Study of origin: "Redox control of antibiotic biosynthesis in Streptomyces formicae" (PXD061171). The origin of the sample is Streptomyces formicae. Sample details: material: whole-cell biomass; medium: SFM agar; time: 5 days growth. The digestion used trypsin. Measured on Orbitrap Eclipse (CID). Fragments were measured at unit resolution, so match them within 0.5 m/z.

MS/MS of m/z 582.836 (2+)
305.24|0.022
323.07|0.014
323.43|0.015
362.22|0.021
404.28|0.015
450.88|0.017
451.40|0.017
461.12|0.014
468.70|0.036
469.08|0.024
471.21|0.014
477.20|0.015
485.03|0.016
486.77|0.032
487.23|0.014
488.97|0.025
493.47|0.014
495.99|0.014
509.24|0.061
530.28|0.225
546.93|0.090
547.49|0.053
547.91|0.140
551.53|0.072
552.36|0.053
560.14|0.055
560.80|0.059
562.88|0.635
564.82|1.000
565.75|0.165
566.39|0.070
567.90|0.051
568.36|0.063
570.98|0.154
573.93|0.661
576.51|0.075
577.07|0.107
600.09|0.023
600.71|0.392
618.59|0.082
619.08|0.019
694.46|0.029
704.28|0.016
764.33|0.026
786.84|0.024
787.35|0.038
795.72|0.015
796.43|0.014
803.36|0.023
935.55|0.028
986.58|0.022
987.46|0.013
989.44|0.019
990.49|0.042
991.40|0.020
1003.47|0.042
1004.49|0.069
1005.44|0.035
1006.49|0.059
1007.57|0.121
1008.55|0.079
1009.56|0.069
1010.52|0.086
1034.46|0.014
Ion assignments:
mz,ion
362.22,b1
573.93,precursor-H2O 2+
803.36,y8
990.49,b8
991.40,b8 isotope
Possible sequences:
1. [+304.2071]-GVQTAGATR, strong
PTMs: a TMTpro tag on the N-terminus
Molecular formula: C42[13C]7H86N14[15N]2O16
Backbone bonds with an ion: 2 of 8
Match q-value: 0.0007
From protein: Secreted subtilisin-like protease (KY5_1731, A0A291Q4X0)
Location: 108-116
Protein's organism: Streptomyces formicae